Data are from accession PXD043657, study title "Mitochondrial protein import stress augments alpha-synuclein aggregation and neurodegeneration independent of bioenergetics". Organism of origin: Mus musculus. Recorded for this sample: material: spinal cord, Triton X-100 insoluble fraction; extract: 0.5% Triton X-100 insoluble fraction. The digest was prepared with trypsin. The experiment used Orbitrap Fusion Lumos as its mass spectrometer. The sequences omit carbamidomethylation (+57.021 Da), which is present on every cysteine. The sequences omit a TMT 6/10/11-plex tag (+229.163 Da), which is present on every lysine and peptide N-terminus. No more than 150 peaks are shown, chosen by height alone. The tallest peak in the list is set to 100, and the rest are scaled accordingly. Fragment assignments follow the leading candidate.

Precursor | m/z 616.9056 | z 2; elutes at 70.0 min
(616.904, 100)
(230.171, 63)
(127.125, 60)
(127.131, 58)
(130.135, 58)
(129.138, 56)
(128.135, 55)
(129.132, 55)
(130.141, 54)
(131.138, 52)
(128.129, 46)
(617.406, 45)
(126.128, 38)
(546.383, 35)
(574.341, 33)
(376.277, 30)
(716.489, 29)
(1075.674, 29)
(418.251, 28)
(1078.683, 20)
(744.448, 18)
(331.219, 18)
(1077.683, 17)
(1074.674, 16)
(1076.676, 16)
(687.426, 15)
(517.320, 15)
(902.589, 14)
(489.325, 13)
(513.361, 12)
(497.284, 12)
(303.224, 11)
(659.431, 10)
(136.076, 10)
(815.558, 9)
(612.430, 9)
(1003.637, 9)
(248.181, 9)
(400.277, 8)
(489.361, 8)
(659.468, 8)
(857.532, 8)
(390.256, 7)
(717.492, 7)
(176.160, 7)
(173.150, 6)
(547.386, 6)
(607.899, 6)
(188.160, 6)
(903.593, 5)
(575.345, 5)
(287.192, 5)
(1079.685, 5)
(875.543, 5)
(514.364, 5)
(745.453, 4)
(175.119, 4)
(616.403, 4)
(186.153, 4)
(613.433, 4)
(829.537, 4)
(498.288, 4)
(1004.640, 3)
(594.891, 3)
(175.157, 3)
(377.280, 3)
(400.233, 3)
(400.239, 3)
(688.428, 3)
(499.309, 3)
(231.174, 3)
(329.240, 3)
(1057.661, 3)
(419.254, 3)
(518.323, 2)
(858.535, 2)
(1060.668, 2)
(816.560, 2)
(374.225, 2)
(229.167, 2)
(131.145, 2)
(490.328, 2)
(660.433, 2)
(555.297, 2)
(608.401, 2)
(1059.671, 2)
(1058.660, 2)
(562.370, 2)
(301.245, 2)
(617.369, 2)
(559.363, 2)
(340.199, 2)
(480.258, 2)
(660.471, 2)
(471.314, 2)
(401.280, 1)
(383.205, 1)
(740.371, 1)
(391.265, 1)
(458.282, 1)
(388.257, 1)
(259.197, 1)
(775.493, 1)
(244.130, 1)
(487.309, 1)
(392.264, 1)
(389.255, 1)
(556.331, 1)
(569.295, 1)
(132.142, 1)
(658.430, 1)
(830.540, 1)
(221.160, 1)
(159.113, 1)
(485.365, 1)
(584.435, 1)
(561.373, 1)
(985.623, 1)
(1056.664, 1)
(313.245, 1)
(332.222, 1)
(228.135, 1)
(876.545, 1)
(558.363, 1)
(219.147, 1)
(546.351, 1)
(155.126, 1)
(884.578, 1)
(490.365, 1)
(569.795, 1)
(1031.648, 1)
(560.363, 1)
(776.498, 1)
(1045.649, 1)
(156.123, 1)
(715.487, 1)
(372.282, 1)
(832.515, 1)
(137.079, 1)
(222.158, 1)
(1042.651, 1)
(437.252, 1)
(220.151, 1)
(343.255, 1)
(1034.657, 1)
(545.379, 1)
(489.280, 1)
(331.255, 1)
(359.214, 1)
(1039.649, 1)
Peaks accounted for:
376.277 → y1
489.361 → y2
546.383 → y3
659.468 → y4
716.489 → y5
815.558 → y6
902.589 → y7
331.219 → b1
418.251 → b2
517.320 → b3
574.341 → b4
687.426 → b5
744.448 → b6
857.532 → b7
884.578 → y7-18
400.239 → b2-18
499.309 → b3-18
556.331 → b4-18
303.224 → a1
390.256 → a2
489.325 → a3
659.431 → a5
829.537 → a7
607.899 → precursor-18^2+
616.904 → precursor^2+
228.135 → int. GIG
244.130 → int. SVG
230.171 → cleaved tag
126.128 → reporter ion
127.125 → reporter ion
127.131 → reporter ion
128.129 → reporter ion
128.135 → reporter ion
129.132 → reporter ion
129.138 → reporter ion
130.135 → reporter ion
130.141 → reporter ion
131.138 → reporter ion
131.145 → reporter ion
132.142 → reporter ion iso1
231.174 → cleaved tag iso1
332.222 → b1 iso1
377.280 → y1 iso1
419.254 → b2 iso1
490.328 → a3 iso1
490.365 → y2 iso1
518.323 → b3 iso1
547.386 → y3 iso1
575.345 → b4 iso1
608.401 → precursor-18^2+ iso1
617.406 → precursor^2+ iso1
660.433 → a5 iso1
660.471 → y4 iso1
688.428 → b5 iso1
717.492 → y5 iso1
745.453 → b6 iso1
816.560 → y6 iso1
830.540 → a7 iso1
858.535 → b7 iso1
903.593 → y7 iso1
Candidates:
1) TSVGIGLK: 99%
Elemental formula: C50[13C]8H103N11[15N]2O15 | Theoretical neutral mass: 1231.7906 Da | Share of listed intensity explained: 78% | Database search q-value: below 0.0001 | Order not fixed by the main ion series: none
Likely co-fragmented peptide: VALVYGQM[Oxidation]NEPPGAR [z=3] - y1 175.119, y4 400.233, b2 400.277, y5 497.284, b3 513.361, b4 612.430, y7 740.371, b5 775.493, b6 832.515